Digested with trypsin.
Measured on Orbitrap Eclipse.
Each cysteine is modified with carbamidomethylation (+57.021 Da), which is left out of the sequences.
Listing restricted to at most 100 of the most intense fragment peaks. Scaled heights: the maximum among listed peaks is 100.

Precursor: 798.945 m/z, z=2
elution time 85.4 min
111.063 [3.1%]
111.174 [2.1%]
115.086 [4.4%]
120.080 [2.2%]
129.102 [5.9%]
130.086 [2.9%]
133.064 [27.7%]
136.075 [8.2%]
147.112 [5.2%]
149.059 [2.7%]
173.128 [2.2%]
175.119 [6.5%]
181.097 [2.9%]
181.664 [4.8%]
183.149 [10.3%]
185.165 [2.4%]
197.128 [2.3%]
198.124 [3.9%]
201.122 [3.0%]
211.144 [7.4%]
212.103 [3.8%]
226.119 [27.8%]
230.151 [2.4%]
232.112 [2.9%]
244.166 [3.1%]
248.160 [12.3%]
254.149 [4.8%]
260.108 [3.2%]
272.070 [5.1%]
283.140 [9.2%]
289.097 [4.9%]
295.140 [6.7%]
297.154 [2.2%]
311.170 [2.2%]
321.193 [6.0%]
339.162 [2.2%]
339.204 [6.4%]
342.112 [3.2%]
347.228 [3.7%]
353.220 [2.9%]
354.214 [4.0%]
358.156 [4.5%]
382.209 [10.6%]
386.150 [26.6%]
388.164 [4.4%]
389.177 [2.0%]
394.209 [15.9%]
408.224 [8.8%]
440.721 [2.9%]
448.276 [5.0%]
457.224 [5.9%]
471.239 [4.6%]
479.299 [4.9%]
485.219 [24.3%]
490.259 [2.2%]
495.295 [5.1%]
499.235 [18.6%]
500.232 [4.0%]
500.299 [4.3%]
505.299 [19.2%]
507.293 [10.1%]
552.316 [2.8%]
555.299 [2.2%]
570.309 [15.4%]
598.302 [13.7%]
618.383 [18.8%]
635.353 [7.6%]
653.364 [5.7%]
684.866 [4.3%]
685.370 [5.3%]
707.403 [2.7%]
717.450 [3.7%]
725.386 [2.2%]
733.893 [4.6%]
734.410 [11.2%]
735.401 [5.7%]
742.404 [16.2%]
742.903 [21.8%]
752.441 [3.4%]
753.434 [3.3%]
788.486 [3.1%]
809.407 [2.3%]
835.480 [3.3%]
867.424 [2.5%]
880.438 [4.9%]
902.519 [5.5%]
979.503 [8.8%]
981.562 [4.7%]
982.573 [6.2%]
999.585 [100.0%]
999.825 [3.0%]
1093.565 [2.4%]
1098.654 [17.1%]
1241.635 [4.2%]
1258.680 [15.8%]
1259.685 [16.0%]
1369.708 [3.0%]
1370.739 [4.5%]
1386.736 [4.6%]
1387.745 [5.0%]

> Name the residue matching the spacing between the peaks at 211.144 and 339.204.
Gap 128.060: glutamine (Q), residue mass 128.059.

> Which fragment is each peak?
y1 +K 147.112
y2 +T 248.160
y3 +V 347.228
y4 +T 448.276
y5 +G 505.299
y6 +L 618.383
y7 +V 717.450
y8 +A 788.486
y9 +N 902.519
y10 +P 999.585
y10++ 500.299
y11 +V 1098.654
y12 +C 1258.680
y13 +Q 1386.736
y14++ +P 742.404
b2 +LP 211.144
b3 +Q 339.204
b4 +C 499.235
b5 +V 598.302
b7 +PN 809.407
b8 +A 880.438
b9 +V 979.503
y1-H2O 129.102
y1-NH3 130.086
y2-H2O 230.151
y10-H2O 981.562
y13-NH3 1369.708
y13-H2O++ 684.866
y13-NH3++ 685.370
y14-NH3++ 733.893
b3-H2O 321.193
a2 183.149
a4 471.239
a5 570.309
int. TV-CO 173.128
int. VP 197.128
int. PQ-CO 198.124
int. TV 201.122
int. PN 212.103
int. PQ 226.119
int. CV-CO 232.112
int. CV 260.108
int. PNA 283.140
int. QC 289.097
int. VPN 311.170
int. VPNA 382.209
int. PQC 386.150
int. QCV 388.164
int. PQCV 485.219
int. PNAVL 495.295
int. PNAVLG 552.316
y14++ isotope 742.903
y12 isotope 1259.685
y13 isotope 1387.745

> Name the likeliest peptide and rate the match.
LPQCVPNAVLGTVTK
Match confidence: near certain

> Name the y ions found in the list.
y1, y2, y3, y4, y5, y6, y7, y8, y9, y10, y11, y12, y13 and y14.

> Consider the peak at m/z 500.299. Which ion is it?
mz=500.299; ion=y10++; description=the last 10 residues (PNAVLGTVTK), charge 2+

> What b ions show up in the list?
b2, b3, b4, b5, b7, b8 and b9.